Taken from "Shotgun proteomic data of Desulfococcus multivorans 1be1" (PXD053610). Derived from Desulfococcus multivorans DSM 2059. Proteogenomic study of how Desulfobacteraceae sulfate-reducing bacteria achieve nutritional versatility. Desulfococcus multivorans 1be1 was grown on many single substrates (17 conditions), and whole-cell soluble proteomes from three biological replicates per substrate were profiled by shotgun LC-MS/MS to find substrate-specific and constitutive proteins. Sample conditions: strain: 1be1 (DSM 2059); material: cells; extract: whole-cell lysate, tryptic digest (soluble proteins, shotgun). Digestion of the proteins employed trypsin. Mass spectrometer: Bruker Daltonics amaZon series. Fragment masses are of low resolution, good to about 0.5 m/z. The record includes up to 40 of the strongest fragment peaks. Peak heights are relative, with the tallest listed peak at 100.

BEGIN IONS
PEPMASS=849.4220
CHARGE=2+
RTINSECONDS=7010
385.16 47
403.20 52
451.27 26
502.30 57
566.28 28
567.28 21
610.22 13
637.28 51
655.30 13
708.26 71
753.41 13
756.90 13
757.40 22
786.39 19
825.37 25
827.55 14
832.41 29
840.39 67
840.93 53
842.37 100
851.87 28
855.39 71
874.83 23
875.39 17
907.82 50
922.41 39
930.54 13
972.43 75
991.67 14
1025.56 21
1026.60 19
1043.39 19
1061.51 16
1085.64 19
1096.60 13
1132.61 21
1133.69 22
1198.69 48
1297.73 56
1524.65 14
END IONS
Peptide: AGTGGEEAGLFAADLYR 90%
Monoisotopic mass: 1696.8057 Da
Mass error: +14.0 ppm
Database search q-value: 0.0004
Protein's organism: Desulfococcus multivorans
Measured neutral mass: 1696.829 Da
Identified fragments:
451.27	y3+
566.28	y4+
637.28	y5+
708.26	y6+
855.39	y7+
1025.56	y9+
1096.60	y10+
1061.51	b12+
1132.61	b13+
655.30	b8-H2O+
825.37	b10-H2O+
972.43	b11-H2O+
1043.39	b12-H2O+
840.39	prec-H2O++